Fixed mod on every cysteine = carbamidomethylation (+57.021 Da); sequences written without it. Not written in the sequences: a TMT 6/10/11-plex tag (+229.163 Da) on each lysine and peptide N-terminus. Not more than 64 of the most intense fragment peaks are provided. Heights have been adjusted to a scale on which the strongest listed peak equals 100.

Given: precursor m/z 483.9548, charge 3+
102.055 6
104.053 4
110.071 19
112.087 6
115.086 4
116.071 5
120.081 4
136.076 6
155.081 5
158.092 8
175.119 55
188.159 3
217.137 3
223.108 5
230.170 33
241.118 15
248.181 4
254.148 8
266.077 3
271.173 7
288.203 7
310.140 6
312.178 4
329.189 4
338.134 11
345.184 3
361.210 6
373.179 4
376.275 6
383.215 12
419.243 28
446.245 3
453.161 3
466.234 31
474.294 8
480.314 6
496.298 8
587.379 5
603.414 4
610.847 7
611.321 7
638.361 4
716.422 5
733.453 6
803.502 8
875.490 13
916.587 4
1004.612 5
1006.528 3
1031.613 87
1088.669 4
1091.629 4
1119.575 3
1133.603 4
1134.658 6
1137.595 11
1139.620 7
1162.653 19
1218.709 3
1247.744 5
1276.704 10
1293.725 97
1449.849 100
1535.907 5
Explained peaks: {"E immonium": 102.055, "M immonium": 104.053, "R-NH3 immonium": 112.087, "y1-NH3": 158.092, "y1": 175.119, "tag ion": 230.170, "y2-NH3": 271.173, "y2": 288.203, "y3": 419.243, "b2": 446.245, "b3": 803.502, "b4": 916.587, "y6": 1004.612, "b5": 1031.613, "a6": 1134.658, "b6": 1162.653, "parent": 1449.849}
Candidate sequences:
1. SEKLDMIR	near certain
Molecular formula: C57[13C]8H114N14[15N]2O18S | Error: -0.1 ppm | Matched intensity: 49% | Bond coverage: 6 of 7 | Protein match: Calpain-5 (CAPN5, O15484) | Organism: Homo sapiens | Order not fixed by the main ion series: S1-E2

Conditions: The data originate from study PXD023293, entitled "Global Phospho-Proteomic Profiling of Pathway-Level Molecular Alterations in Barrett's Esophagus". The origin of the sample is Homo sapiens. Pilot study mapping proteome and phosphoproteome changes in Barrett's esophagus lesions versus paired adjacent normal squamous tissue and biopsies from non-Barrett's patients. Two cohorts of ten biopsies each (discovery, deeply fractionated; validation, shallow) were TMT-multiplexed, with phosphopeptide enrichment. The sample: material: esophageal biopsy; multiplexed: Barrett's esophagus, paired adjacent normal and non-Barrett's control biopsies. Proteins were subjected to digestion with trypsin. Run on Q Exactive HF-X. Multiply charged fragments may be listed at their singly charged m/z, since the data were charge-deconvoluted.